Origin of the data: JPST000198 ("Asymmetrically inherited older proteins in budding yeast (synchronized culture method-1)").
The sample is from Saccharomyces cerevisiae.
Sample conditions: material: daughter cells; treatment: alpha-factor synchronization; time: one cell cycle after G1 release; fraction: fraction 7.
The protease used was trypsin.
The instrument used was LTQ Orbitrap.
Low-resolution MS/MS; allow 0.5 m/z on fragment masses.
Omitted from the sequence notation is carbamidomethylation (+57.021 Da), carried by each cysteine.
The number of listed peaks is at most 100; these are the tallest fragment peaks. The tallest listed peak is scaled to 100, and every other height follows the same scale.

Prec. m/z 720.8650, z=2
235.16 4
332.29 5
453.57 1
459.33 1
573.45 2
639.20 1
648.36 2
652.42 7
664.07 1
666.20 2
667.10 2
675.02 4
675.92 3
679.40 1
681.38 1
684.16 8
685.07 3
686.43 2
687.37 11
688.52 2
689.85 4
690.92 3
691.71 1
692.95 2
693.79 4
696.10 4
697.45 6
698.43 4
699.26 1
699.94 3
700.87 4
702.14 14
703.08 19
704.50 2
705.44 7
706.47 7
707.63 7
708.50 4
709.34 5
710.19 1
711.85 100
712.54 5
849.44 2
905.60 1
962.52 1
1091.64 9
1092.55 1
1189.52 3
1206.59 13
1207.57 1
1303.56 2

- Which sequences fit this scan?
  HPDELYINGVQR, 99%

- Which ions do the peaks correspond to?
  235.16 = b(2) | 332.29 = b(3)-H2O | 459.33 = y(4) | 652.42 = y(11)++ | 711.85 = parent-H2O++ | 849.44 = y(7) | 1091.64 = y(9) | 1092.55 = y(9) isotope | 1189.52 = y(10)-NH3 | 1206.59 = y(10) | 1207.57 = y(10) isotope

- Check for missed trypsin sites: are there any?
  None.

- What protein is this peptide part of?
  Protein AFG1 (AFG1, P32317), residues 241 to 252.

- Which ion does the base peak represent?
  It is parent-H2O++ at m/z 711.85: the whole peptide after loss of water.